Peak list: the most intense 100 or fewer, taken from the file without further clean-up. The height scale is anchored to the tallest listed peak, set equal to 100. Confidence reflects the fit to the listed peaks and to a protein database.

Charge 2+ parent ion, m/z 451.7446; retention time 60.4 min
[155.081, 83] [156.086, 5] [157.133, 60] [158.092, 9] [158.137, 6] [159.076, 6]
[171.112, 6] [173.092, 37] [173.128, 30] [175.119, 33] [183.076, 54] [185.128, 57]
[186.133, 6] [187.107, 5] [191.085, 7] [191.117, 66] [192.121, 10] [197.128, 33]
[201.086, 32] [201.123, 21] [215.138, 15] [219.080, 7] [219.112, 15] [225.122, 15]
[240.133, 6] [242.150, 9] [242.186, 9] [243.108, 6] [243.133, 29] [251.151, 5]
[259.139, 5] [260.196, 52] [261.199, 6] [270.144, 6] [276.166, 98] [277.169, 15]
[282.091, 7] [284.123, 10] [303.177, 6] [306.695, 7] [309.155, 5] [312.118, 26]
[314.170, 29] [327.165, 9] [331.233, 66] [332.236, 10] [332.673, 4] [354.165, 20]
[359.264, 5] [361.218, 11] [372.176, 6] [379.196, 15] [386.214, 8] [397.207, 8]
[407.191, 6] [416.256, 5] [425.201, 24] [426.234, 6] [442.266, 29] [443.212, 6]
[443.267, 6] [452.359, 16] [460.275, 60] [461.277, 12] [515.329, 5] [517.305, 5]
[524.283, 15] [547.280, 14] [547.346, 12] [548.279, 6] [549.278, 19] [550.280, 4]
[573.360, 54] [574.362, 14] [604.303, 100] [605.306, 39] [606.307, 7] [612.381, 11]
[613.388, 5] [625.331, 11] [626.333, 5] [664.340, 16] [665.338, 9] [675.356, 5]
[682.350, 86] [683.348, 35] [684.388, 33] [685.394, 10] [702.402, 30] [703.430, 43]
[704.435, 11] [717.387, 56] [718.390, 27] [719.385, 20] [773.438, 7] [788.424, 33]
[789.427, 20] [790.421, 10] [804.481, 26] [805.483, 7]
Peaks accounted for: a2 at 173.09, b2-H2O at 183.08, b2 at 201.09, y2-H2O at 242.19, y2 at 260.20, y2 isotope at 261.20, b3-H2O at 312.12, int AEL at 314.17, y3 at 331.23, y3 isotope at 332.24, int ELE-H2O at 354.17, int ELE at 372.18, b4-H2O at 425.20, y4-H2O at 442.27, b4 at 443.21, y4-H2O isotope at 443.27, y4 at 460.28, y4 isotope at 461.28, y5 at 573.36, y5 isotope at 574.36, y6-H2O at 684.39, y6-H2O isotope at 685.39, y6 at 702.40, y7 at 773.44
Proposed sequence: EAELEALK - firm
Formula: C39H67N9O15 | Precursor mass error: -1.1 ppm | Intensity explained: 30% | Protein match: Cell division protein ZapA (SPO1867, Q5LSA1) | Location: 81-88 | Order taken from the database: L7-K8
Probable co-eluting peptide: IAIGGVDTR/2 at m/z 451.26, with y1 at 175.12, b2 at 185.13, y2 at 276.17, y5 at 547.28, y6 at 604.30, y7 at 717.39, y8 at 788.42

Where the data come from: The study covers Alteromonas macleodii and Ruegeria pomeroyi DSS-3. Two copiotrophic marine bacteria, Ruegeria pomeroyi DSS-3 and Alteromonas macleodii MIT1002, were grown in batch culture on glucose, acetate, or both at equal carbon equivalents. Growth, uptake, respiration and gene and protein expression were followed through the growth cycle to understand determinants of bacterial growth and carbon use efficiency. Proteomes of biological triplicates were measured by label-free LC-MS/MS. The sample: strain: DSS-3; material: cells; medium: acetate. Digestion: trypsin. The instrument was Orbitrap Fusion.